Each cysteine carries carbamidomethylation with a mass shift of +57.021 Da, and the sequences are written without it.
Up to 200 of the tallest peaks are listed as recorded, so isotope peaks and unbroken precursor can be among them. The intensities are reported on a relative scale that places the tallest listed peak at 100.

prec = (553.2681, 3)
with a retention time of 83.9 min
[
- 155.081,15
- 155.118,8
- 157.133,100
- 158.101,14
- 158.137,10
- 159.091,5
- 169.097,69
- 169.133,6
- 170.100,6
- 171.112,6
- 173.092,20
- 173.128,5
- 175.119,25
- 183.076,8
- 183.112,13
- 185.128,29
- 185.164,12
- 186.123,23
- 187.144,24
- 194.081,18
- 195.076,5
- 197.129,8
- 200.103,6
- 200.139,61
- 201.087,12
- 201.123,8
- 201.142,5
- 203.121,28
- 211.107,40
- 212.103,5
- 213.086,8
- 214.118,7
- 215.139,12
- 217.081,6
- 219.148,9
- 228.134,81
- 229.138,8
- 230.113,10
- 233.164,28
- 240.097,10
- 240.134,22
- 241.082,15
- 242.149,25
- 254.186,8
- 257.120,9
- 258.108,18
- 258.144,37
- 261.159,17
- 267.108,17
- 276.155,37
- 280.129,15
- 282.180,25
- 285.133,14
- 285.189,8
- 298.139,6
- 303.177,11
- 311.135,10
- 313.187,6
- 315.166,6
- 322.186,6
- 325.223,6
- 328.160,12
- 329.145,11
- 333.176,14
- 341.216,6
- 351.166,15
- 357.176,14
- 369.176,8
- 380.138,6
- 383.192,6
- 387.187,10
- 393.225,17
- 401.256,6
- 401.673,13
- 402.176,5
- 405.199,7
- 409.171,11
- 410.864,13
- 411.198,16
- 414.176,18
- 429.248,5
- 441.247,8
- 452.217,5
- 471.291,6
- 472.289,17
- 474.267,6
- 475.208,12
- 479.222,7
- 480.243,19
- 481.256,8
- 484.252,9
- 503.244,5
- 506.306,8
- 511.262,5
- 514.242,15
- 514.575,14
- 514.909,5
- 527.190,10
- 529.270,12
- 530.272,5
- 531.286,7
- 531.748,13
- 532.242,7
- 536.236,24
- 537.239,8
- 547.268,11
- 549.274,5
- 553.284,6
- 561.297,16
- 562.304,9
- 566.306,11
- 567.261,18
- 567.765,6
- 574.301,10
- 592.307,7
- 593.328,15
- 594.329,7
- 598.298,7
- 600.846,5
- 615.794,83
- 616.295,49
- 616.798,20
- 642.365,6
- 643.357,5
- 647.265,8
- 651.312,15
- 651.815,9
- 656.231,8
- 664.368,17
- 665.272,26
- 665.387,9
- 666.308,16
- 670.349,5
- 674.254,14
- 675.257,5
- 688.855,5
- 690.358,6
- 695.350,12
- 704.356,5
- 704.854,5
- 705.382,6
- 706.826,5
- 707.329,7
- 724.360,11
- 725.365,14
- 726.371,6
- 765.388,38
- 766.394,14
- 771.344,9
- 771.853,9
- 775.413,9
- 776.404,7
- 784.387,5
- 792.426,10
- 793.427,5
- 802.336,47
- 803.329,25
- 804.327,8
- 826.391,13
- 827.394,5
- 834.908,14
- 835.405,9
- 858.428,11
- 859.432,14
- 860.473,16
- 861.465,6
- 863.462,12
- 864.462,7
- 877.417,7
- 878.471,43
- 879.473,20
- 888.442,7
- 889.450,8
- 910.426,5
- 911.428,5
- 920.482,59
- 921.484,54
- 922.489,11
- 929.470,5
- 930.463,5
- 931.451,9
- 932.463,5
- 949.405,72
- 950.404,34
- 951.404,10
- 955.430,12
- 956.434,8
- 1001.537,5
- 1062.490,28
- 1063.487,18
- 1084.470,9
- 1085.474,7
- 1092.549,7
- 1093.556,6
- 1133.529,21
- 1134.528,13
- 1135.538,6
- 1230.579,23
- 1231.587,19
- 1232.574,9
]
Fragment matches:
m/z 200.139: a(2)
m/z 201.142: a(2)+i
m/z 211.107: b(2)-NH3
m/z 228.134: b(2)
m/z 229.138: b(2)+i
m/z 240.134: internal APA
m/z 258.144: y(2)-H2O
m/z 276.155: y(2)
m/z 280.129: internal EAP-H2O
m/z 282.180: internal PAI
m/z 298.139: internal EAP
m/z 311.135: internal QEA-H2O
m/z 329.145: internal QEA
m/z 357.176: b(3)
m/z 369.176: internal EAPA
m/z 387.187: y(3)-H2O
m/z 401.673: y(6)^2
m/z 402.176: y(6)^2+i
m/z 405.199: y(3)
m/z 414.176: internal FHE
m/z 429.248: internal PAIF
m/z 475.208: y(7)^2
m/z 527.190: internal HEME
m/z 531.748: y(8)^2
m/z 536.236: y(4)
m/z 537.239: y(4)+i
m/z 547.268: prec-H2O^3
m/z 566.306: internal PAIFH
m/z 567.261: y(9)^2
m/z 567.765: y(9)^2+i
m/z 615.794: y(10)^2
m/z 616.295: y(10)^2+i
m/z 616.798: y(10)^2+2i
m/z 647.265: y(5)-H2O
m/z 651.312: y(11)^2
m/z 651.815: y(11)^2+i
m/z 695.350: internal PAIFHE
m/z 706.826: y(12)-H2O^2
m/z 707.329: y(12)-H2O^2+i
m/z 771.344: y(13)-NH3^2
m/z 802.336: y(6)
m/z 949.405: y(7)
m/z 950.404: y(7)+i
m/z 951.404: y(7)+2i
m/z 1062.490: y(8)
m/z 1063.487: y(8)+i
m/z 1133.529: y(9)
m/z 1134.528: y(9)+i
m/z 1135.538: y(9)+2i
m/z 1230.579: y(10)
m/z 1231.587: y(10)+i
Best candidate: VQEAPAIFHEMEEK
How sure: very high
Modified residues: none | Formula: C73H112N18O24S | Precursor error: +0.4 ppm | Explained intensity: 37% | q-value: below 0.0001 | Species: Ruegeria pomeroyi | Observed mass: 1656.782 Da | Residues the ladder does not order: V1-Q2, H9-E10, E13-K14
Apparently also in the isolation window: AIGAQALFGEK (2+, m/z 552.81): b(2) 185.128, b(3) 242.149, b(4) 313.187, y(3) 333.176, b(5) 441.247, y(4) 480.243, y(5) 593.328, y(6) 664.368, y(7) 792.426, y(8) 863.462, y(9) 920.482

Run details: Species listed for the study: Alteromonas macleodii and Ruegeria pomeroyi DSS-3. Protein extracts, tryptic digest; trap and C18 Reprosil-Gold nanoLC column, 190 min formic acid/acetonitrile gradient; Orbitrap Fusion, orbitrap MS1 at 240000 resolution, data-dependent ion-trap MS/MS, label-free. Sample conditions: strain: DSS-3; material: cells; medium: acetate. Digestion of the proteins employed trypsin. Recorded on Orbitrap Fusion.